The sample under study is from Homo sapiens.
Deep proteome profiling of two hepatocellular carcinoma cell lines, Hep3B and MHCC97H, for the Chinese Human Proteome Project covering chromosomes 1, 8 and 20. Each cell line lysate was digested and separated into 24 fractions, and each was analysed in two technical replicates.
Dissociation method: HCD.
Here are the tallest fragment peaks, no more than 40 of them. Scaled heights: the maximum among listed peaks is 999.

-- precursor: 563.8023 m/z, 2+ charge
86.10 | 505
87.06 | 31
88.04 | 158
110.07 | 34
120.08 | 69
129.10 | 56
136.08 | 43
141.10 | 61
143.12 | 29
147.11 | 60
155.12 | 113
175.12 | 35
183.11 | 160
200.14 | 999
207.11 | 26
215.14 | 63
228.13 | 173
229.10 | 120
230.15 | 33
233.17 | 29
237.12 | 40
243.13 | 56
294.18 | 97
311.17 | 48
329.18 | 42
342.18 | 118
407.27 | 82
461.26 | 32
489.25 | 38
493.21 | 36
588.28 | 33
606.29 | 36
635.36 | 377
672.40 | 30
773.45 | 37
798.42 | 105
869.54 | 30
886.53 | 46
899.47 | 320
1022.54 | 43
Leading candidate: NITYPMLFK
Probability: 99%
Mods: none
Elemental formula: C54H83N11O13S
Bonds covered: 6 of 8
From protein: Ubiquitin recognition factor in ER-associated degradation protein 1 (UFD1, Q92890)
Residues: 60-68
Measured neutral mass: 1125.590 Da
Residues whose order the peaks leave open: N1-I2, P5-M6
Peak identities: Imm-L/I (86.10) | a1 (87.06) | Imm-F (120.08) | y1-18 (129.10) | Imm-Y (136.08) | y1 (147.11) | a2 (200.14) | internal IT (215.14) | b2 (228.13) | internal PM (229.10) | y2 (294.18) | b3-18 (311.17) | b3 (329.18) | internal PML (342.18) | y3 (407.27) | internal PMLF (489.25) | internal TYPM (493.21) | y5 (635.36) | y6 (798.42) | y7 (899.47)